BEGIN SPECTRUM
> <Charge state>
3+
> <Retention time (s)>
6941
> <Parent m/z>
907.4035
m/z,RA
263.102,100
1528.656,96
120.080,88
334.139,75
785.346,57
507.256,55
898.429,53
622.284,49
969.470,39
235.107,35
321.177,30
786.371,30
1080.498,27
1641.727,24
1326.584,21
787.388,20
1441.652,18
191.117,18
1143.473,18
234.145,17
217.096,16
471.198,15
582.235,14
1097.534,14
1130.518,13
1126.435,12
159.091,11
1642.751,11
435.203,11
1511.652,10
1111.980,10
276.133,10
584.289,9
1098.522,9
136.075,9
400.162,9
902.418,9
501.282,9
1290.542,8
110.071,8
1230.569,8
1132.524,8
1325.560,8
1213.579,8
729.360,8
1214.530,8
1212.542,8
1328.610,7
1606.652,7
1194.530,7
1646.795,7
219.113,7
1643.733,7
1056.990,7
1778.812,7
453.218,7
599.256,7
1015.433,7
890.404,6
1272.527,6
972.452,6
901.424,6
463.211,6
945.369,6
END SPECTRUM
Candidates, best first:
#1 FDAFQADFHISDNDQALYDWSSK (high, 99%)
PTMs: none; Molecular formula: C123H166N30O41; Calculated monoisotopic mass: 2719.1827 Da; Precursor mass error: +2.2 ppm; Matched intensity: 72%; From protein: Putative NAD(P)H nitroreductase SAV2523 (SAV2523, Q99RB2); Taxon: Staphylococcus aureus
Assignments:
y2: 234.145
y3: 321.177
y4: 507.256
y5: 622.284
y6: 785.346
y7: 898.429
y8: 969.470
y9: 1097.534
y10: 1212.542
y11: 1326.584
y13: 1528.656
y14: 1641.727
y15: 1778.812
b2: 263.102
b3: 334.139
y9-NH3: 1080.498
y19-NH3++: 1111.980
b14-NH3: 1606.652
a2: 235.107
int AF-CO: 191.117
int AF: 219.113
int FQ: 276.133
int DFH: 400.162
int ADFH: 471.198
imm. H: 110.071
imm. F: 120.080
imm. Y: 136.075
imm. W: 159.091

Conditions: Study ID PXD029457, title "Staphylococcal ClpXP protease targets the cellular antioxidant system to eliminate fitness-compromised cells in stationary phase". Sample organism: Staphylococcus aureus. The peptides result from digestion with trypsin. Note that the instrument was Orbitrap Fusion Lumos.